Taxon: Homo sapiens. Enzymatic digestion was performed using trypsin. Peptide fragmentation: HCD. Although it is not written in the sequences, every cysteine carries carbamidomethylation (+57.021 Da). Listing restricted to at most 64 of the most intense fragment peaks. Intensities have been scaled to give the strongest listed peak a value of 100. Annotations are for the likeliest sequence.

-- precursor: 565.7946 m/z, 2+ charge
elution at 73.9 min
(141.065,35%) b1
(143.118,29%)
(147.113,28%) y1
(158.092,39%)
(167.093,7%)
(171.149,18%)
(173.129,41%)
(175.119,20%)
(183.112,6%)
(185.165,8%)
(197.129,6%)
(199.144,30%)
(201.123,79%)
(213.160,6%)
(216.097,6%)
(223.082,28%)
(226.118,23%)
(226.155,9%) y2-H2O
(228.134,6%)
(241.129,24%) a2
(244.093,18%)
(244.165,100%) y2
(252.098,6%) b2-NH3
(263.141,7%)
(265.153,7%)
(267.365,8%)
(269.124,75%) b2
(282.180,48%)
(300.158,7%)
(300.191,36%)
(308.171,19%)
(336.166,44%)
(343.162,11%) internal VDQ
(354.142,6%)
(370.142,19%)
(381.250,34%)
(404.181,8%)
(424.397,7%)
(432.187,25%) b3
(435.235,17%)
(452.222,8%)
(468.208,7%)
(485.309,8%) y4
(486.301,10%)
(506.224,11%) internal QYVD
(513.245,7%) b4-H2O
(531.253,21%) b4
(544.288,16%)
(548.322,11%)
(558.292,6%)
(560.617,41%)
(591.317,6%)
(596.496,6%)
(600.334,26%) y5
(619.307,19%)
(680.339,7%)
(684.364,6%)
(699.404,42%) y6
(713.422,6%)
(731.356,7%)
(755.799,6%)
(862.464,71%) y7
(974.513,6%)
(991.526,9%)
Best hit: (+43.01)-PQYVDQIPK
Reliability: high, 99%
Mods: carbamylation on the N-terminus; Chemical formula: C51H79N13O16; Monoisotopic mass: 1129.5768 Da; Bond coverage: 7 of 8; Protein: ATP-binding cassette sub-family E member 1 (ABCE1, P61221); Protein positions: 170-178